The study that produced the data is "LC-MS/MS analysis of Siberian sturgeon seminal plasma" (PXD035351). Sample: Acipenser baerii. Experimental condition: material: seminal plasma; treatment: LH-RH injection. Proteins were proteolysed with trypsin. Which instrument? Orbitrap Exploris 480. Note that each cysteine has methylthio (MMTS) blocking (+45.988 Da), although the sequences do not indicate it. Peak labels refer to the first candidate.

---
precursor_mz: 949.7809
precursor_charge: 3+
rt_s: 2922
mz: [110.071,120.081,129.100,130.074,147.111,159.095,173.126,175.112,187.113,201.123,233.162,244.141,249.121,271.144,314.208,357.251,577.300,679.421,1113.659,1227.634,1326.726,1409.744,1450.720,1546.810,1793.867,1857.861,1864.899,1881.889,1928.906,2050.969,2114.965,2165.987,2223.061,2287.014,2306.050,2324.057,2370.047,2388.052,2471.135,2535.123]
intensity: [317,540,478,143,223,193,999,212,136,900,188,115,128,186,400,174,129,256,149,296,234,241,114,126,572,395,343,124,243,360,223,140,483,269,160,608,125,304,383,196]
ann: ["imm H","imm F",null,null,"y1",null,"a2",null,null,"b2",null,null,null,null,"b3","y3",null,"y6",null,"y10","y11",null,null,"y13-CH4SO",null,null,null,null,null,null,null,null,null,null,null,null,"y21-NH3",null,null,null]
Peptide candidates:
1. SLLFTGDGEAPCHM[Oxidation]VDNYRPPQPLK	90%
Chemical formula: C124H191N33O38S3; Mass error: +0.7 ppm; Protein: Carbonic anhydrase (cahz, A0AAD8LT15); Precursor neutral mass: 2846.321 Da